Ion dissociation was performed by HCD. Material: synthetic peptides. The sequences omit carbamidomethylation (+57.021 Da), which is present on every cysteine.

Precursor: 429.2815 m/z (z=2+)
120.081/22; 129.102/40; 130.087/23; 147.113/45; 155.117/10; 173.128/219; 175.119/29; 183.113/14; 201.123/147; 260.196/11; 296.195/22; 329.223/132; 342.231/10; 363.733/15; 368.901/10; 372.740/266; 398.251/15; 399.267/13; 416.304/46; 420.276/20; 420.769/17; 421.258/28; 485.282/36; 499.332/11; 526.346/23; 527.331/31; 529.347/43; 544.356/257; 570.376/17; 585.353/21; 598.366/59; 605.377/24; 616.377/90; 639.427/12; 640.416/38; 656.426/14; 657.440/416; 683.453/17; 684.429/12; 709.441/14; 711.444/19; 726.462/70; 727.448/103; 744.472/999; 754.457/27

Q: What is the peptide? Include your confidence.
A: ISLQRLK [almost certain, 99%]

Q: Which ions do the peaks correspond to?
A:
129.102  y1-H2O
130.087  y1-NH3
147.113  y1
173.128  a2
183.113  b2-H2O
201.123  b2
260.196  y2
296.195  b3-H2O
329.223  y5^2+
363.733  y6-H2O^2+
372.740  y6^2+
398.251  internal LQR
399.267  y3-NH3
420.276  prec-H2O^2+
420.769  prec-NH3^2+
485.282  internal SLQR
526.346  y4-H2O
527.331  y4-NH3
544.356  y4
598.366  b5
640.416  y5-NH3
657.440  y5
683.453  a6
711.444  b6
726.462  y6-H2O
727.448  y6-NH3
744.472  y6

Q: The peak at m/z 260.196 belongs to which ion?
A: m/z 260.196, ion y2, the last 2 residues (LK), charge 1+.

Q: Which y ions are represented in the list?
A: y1, y2, y4, y5 and y6.